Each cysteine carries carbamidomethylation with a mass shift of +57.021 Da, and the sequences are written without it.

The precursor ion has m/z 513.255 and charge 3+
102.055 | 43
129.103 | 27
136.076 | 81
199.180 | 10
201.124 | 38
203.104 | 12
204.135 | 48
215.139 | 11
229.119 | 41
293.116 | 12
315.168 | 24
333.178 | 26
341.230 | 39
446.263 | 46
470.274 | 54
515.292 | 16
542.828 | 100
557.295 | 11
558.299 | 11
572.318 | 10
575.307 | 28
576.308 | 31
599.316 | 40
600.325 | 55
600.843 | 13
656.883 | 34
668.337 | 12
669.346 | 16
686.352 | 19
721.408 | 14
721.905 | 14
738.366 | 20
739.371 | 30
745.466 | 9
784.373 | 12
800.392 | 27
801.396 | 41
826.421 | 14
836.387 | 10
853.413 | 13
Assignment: RALEESNYELEGK
Assignment confidence: 0.99
Mods: none; Elemental formula: C65H104N18O25; Monoisotopic mass: 1536.7420 Da; Bonds covered: 9 of 12; Specificity: one end was not made by the enzyme; Order not shown by the fragments: R1-L3, G12-K13
Marked peaks:
204.135,y2
333.178,y3
446.263,y4
575.307,y5
738.366,y6
341.230,b3
470.274,b4
599.316,b5
686.352,b6
800.392,b7
129.103,y1-H2O
315.168,y3-H2O
557.295,y5-H2O
668.337,b6-H2O
293.116,internal YE
102.055,imm E
136.076,imm Y

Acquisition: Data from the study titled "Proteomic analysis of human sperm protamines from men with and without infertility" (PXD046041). In terms of species, the sample is from Homo sapiens. Peptides were produced with trypsin as the protease. Source instrument: Orbitrap Fusion Lumos.